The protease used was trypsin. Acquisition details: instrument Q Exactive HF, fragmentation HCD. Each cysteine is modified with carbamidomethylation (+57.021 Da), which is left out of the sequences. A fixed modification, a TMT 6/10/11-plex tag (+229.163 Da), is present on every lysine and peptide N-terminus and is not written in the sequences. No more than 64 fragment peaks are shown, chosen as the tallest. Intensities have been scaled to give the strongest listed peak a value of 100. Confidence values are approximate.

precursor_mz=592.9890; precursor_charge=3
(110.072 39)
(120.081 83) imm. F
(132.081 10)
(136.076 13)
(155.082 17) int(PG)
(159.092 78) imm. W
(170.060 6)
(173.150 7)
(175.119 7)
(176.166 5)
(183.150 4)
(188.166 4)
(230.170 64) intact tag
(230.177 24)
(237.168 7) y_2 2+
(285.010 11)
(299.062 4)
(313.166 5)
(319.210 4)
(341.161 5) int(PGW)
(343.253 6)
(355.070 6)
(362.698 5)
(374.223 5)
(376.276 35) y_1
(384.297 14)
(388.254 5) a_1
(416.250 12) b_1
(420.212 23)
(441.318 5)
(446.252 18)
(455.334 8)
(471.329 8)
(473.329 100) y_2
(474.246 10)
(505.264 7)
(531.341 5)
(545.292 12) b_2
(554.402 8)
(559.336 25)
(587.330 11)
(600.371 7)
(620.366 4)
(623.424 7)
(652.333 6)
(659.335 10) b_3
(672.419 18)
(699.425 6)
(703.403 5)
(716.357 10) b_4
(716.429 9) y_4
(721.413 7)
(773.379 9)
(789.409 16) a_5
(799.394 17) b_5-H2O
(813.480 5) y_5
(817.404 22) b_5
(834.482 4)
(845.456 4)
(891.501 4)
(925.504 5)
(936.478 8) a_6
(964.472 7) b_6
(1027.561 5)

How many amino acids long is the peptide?
11 amino acid residues.

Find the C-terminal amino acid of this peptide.
K, lysine.

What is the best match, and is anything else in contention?
WENGTFPGWPK (firm)

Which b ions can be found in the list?
b1, b2, b3, b4, b5 and b6.

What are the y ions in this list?
y1, y2, y4 and y5.

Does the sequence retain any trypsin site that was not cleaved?
Missed cleavages: none.

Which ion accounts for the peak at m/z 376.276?
Assignment for m/z 376.276: y_1, i.e. the last residue (K), charge 1+.